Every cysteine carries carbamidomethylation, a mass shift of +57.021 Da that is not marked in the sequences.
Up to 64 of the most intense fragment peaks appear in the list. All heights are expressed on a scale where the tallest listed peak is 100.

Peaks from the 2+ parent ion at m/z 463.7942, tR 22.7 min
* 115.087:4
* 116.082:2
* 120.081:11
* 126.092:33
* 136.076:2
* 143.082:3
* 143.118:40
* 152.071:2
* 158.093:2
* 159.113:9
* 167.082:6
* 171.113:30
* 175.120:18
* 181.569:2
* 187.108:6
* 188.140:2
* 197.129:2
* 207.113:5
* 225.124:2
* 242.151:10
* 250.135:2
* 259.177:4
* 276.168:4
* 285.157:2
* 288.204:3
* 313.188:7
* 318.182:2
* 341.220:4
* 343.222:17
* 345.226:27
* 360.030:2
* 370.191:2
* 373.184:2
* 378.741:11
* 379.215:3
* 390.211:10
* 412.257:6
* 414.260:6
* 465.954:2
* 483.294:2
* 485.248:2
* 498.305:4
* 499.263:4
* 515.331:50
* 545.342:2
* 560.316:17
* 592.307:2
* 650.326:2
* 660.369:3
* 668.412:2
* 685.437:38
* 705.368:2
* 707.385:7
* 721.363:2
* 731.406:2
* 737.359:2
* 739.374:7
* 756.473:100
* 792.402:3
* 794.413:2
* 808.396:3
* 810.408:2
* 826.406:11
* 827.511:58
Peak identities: imm K(ac)-NH3 at 126.092, a1+ at 143.118, y1-NH3+ at 158.093, internal GL at 171.113, y1+ at 175.120, b2-NH3+ at 225.124, b2+ at 242.151, internal GLN at 285.157, y2+ at 288.204, internal LNI at 341.220, y6++ at 343.222, y7++ at 378.741, b4+ at 412.257, y4-NH3+ at 498.305, y4+ at 515.331, y6-NH3+ at 668.412, y6+ at 685.437, y7+ at 756.473
Proposed peptides:
1. K(ac)AGLNIIR [highly likely]
PTMs: acetylation on K1 | Calculated monoisotopic mass: 925.5709 Da | Explained intensity: 59% | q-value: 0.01 | Organism: Saccharomyces cerevisiae | Precursor neutral mass: 925.574 Da | Order taken from the database: G3-L4, N5-I6

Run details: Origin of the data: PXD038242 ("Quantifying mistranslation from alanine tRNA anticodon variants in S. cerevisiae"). Biological source: Saccharomyces cerevisiae. Experimental condition: material: cells; medium: medium lacking leucine and uracil. Peptides were produced with trypsin as the protease. Spectra were recorded on Orbitrap Eclipse using HCD fragmentation.